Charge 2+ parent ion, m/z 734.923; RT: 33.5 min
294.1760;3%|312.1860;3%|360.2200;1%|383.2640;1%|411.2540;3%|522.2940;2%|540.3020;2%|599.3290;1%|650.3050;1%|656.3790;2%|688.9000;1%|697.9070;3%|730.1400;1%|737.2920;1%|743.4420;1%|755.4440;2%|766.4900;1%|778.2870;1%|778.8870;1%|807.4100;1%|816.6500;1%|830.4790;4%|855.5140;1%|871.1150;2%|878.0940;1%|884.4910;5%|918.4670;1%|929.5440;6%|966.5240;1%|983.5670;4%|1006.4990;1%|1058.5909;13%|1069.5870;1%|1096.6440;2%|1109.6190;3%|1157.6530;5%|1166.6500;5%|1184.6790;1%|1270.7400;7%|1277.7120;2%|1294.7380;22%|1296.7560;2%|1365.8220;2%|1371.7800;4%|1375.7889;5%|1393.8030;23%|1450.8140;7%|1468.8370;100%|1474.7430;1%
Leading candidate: PTLVEVSRNLGKVG
Assignment confidence: confident, 99%
Modifications: none
Theoretical neutral mass: 1467.8409 Da
Cleavages seen: 11 of 13
Residues the ladder does not order: R8-L10
Peak annotations: 1468.8370 = p | 1393.8030 = b(13) | 1294.7380 = b(12) | 1058.5909 = y(10) | 1270.7400 = y(12) | 929.5440 = y(9) | 1375.7889 = b(13)-H2O | 1157.6530 = y(11) | 1166.6500 = b(11) | 830.4790 = y(8) | 1371.7800 = y(13) | 1109.6190 = b(10) | 312.1860 = b(3) | 411.2540 = b(4) | 294.1760 = b(3)-H2O | 1277.7120 = b(12)-NH3 | 540.3020 = b(5) | 1365.8220 = a(13) | 522.2940 = b(5)-H2O | 383.2640 = a(4) | 743.4420 = y(7) | 360.2200 = y(4) | 688.9000 = b(13)-NH3++

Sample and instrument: Species sampled: Homo sapiens. Recorded for this sample: material: pleural effusion cells; clinical group: epithelioid malignant pleural mesothelioma; extract: HLA class I peptides (W6/32 immunoprecipitation). Protease treatment was omitted before the peptides were measured. Instrument for these spectra: Bruker Daltonics timsTOF series.